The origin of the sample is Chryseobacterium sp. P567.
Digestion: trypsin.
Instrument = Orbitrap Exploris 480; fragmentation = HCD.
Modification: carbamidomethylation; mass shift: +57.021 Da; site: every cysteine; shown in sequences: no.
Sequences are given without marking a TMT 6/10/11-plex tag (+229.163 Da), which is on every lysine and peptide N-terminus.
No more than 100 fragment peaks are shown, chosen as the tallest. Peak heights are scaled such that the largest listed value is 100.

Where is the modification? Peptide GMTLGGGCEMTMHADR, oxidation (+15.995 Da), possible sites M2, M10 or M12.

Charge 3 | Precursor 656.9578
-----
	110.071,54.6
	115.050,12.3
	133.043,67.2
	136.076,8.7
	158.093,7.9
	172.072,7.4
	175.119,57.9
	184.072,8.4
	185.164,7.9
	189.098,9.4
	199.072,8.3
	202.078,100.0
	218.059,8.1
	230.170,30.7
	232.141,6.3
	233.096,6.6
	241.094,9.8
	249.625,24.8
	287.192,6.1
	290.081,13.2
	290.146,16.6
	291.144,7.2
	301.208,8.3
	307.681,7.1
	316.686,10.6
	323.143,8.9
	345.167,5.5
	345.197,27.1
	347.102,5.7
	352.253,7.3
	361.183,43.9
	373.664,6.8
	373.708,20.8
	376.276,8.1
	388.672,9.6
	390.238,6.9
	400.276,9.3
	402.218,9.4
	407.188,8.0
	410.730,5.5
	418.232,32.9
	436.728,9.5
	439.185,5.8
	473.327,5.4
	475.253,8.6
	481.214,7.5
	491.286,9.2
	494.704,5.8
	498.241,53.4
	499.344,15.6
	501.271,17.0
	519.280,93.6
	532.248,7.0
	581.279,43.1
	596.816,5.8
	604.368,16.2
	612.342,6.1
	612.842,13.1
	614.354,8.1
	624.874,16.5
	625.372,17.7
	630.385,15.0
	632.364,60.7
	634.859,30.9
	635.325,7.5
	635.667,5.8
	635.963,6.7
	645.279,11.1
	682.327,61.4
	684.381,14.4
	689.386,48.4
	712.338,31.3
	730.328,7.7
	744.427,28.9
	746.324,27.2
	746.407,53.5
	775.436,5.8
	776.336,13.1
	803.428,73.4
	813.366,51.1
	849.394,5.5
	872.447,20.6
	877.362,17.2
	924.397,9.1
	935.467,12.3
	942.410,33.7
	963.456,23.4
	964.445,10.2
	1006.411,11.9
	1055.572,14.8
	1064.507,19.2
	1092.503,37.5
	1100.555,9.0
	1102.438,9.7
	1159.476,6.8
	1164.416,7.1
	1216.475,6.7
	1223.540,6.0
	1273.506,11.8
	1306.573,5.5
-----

site: M12 | peptide: GMTLGGGCEMTM[Oxidation]HADR. The fragment evidence, y5++ at 323.143, y5 at 645.279 and y6 at 746.324, agrees with M12 but not with M10. A fit to b3 at 519.280, b4 at 632.364 and b7 at 803.428 is obtained with M12 and not with M2.

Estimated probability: 0.99
Ion assignments: 110.071 is immonium H | 115.050 is int. GG | 133.043 is immonium C(cam) | 158.093 is y1-NH3 | 172.072 is int. GGG | 175.119 is y1 | 218.059 is int. GC | 230.170 is cleaved tag | 233.096 is int. MT | 249.625 is y4++ | 287.192 is b1 | 290.081 is int. CE | 290.146 is y2 | 291.144 is y5-CH4SO++ | 323.143 is y5++ | 347.102 is int. GCE | 361.183 is y3 | 373.664 is y6++ | 390.238 is a2 | 407.188 is y7-CH4SO++ | 418.232 is b2 | 439.185 is y7++ | 481.214 is y4-NH3 | 491.286 is a3 | 494.704 is y8-H2O++ | 498.241 is y4 | 501.271 is b3-H2O | 519.280 is b3 | 581.279 is y5-CH4SO | 604.368 is a4 | 614.354 is b4-H2O | 632.364 is b4 | 645.279 is y5 | 682.327 is y6-CH4SO | 689.386 is b5 | 746.324 is y6 | 746.407 is b6 | 775.436 is a7 | 803.428 is b7 | 813.366 is y7-CH4SO | 877.362 is y7 | 935.467 is a8 | 942.410 is y8-CH4SO | 963.456 is b8 | 1006.411 is y8 | 1064.507 is a9 | 1092.503 is b9 | 1102.438 is y9-CH4SO | 1223.540 is b10 | 1273.506 is y12-CH4SO | 1306.573 is b11-H2O